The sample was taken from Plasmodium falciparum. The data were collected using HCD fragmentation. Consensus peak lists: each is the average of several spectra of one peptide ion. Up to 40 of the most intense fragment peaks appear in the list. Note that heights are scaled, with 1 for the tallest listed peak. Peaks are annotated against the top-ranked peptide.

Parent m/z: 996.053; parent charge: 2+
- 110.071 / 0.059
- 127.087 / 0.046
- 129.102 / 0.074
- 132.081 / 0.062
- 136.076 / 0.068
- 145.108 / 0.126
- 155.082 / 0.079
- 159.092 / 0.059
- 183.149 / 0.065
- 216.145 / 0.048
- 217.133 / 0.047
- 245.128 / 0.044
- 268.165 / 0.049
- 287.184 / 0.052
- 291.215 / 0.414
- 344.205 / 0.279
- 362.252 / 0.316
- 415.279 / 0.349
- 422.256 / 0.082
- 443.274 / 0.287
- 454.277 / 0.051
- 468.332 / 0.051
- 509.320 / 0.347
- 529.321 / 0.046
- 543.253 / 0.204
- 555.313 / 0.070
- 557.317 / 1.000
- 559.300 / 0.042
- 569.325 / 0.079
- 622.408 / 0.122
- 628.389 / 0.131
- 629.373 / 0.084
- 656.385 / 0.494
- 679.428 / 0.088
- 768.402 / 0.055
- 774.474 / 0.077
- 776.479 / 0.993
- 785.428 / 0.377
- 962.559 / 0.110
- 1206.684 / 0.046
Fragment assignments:
291.22 y1
362.25 y2
509.32 y3
622.41 y4
679.43 y5
776.48 y6
962.56 y7
555.31 y8^2
1206.68 y9
216.15 b1
287.18 b2
344.21 b3
443.27 b4
557.32 b5
656.39 b6
785.43 b7
768.40 b7-NH3
415.28 a4
529.32 a5
628.39 a6
127.09 int(PG-CO)
155.08 int(PG)
217.13 int(PF-CO)
245.13 int(PF)
268.17 int(PGL)
159.09 imm. W
145.11 cleaved tag
Top candidate: [iTRAQ4plex]-AAGVNVEPFWPGLFAK[iTRAQ4plex] 99%
Mods: an iTRAQ 4-plex tag on the N-terminus and an iTRAQ 4-plex tag on K16
Elemental formula: C91[13C]6H143N21[15N]2O22
Share of listed intensity explained: 86%